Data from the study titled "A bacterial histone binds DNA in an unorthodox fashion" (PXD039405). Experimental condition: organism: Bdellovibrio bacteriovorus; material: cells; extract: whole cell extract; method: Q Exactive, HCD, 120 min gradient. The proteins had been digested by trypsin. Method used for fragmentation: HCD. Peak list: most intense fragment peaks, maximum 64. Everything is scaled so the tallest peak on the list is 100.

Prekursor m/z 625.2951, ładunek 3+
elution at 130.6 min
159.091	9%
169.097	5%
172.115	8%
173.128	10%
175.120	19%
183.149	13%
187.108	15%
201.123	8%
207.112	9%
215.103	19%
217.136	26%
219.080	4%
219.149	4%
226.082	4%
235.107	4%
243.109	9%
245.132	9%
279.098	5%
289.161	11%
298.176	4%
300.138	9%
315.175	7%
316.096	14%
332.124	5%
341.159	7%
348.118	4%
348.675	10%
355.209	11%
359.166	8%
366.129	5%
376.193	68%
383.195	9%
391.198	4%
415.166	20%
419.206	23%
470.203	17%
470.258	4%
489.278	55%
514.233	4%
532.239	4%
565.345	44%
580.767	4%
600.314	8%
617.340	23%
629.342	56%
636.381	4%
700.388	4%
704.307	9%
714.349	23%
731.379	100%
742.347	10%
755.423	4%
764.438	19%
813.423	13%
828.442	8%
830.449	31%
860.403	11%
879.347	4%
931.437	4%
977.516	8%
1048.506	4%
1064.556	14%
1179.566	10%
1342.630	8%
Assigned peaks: 175.120 y1+ | 289.161 y2+ | 376.193 y3+ | 489.278 y4+ | 617.340 y5+ | 731.379 y6+ | 830.449 y7+ | 977.516 y8+ | 1064.556 y9+ | 1179.566 y10+ | 1342.630 y11+ | 215.103 b2+ | 532.239 b5+ | 359.166 y3-NH3+ | 600.314 y5-NH3+ | 714.349 y6-NH3+ | 813.423 y7-NH3+ | 415.166 b4-H2O+ | 514.233 b5-H2O+ | 879.347 b8-H2O+ | 187.108 a2+ | 173.128 internal-IS-CO | 201.123 internal-IS | 207.112 internal-SF-CO | 219.080 internal-MS | 235.107 internal-SF | 243.109 internal-NQ | 279.098 internal-YD | 348.118 internal-YDS-H2O | 366.129 internal-YDS
Sequence: VDMSVYDSFVNQISNR (confidence 0.99)
Calculated mass: 1872.8676 Da
Mass error: -2.2 ppm
Intensity explained: 58%
Bonds covered: 12 of 15
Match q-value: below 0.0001
From protein: Chemotaxis protein MotB (B9G79_03135, A0A1Z3N583)
Organism: Bdellovibrio bacteriovorus
Measured neutral mass: 1872.863 Da